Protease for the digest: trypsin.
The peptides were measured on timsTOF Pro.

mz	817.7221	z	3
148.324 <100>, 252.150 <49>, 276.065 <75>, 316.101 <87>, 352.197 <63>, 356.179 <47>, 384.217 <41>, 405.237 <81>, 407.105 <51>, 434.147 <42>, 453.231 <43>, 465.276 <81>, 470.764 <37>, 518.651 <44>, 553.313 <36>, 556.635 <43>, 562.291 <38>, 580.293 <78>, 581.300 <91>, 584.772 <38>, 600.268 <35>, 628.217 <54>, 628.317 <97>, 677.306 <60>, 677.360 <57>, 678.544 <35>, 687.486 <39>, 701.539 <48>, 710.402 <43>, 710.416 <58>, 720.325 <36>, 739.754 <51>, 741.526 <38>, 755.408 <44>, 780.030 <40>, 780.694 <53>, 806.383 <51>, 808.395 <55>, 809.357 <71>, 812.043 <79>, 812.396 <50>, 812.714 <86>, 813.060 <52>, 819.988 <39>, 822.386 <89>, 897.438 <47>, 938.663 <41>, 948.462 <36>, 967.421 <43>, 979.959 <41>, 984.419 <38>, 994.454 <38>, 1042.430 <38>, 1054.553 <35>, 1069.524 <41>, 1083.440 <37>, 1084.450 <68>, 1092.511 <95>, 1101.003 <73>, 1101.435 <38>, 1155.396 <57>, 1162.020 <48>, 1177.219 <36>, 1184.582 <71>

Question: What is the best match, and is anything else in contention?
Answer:
* LHTLDPMC[+57.0215]DIAEDMVHAILEK, probability 0.99

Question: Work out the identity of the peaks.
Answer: y6 = 710.416, y7 2+ = 405.237, y8 2+ = 470.764, y10 = 1184.582, y11 2+ = 628.317, y14 2+ = 822.386, y19 2+ = 1101.003, y20 3+ = 780.030, b3 = 352.197, b4 = 465.276, b5 = 580.293, b6 = 677.360, b7 = 808.395, b9 = 1083.440, y19-NH3 2+ = 1092.511, b5-H2O = 562.291, precursor-NH3 3+ = 812.043, internal MC[+57.0215]D = 407.105